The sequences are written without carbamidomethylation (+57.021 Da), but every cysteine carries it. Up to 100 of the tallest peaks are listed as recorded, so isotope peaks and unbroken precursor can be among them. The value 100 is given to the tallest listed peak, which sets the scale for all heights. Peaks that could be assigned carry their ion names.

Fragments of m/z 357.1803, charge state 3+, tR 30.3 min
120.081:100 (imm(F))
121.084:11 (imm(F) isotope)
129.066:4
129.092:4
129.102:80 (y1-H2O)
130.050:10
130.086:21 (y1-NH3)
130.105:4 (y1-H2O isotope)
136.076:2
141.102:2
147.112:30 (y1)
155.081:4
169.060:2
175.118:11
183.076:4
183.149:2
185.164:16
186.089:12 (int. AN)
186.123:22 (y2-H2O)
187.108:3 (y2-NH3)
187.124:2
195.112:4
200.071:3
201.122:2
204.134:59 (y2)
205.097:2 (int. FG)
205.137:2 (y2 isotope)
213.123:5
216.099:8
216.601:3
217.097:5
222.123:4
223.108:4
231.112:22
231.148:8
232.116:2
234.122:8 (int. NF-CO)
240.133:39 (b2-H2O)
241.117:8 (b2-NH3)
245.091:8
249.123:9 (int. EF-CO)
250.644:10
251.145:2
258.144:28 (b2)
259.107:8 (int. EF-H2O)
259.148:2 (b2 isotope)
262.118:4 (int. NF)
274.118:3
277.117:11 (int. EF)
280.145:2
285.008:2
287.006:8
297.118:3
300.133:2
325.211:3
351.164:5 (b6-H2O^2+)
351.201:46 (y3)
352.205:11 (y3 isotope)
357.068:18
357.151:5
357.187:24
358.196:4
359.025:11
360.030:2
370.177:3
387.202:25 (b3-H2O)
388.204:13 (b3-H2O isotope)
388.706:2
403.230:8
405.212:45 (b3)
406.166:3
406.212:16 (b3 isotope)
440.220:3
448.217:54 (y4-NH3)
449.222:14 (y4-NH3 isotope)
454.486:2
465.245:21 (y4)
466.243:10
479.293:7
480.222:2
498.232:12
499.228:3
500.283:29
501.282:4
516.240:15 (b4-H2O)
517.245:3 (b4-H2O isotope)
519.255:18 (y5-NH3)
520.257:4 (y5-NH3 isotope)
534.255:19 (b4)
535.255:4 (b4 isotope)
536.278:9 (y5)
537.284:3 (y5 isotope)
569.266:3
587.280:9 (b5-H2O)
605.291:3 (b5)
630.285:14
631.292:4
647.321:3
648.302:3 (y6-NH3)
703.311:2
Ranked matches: {"KEFEANFGK": 0.99}
PTMs: none
Calculated monoisotopic mass: 1068.5240 Da
Precursor mass error: -4.6 ppm
Explained intensity: 69%
Organism: Homo sapiens
Precursor neutral mass: 1068.519 Da

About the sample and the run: Origin (species): Homo sapiens. Digestion: trypsin. Fragmentation = HCD.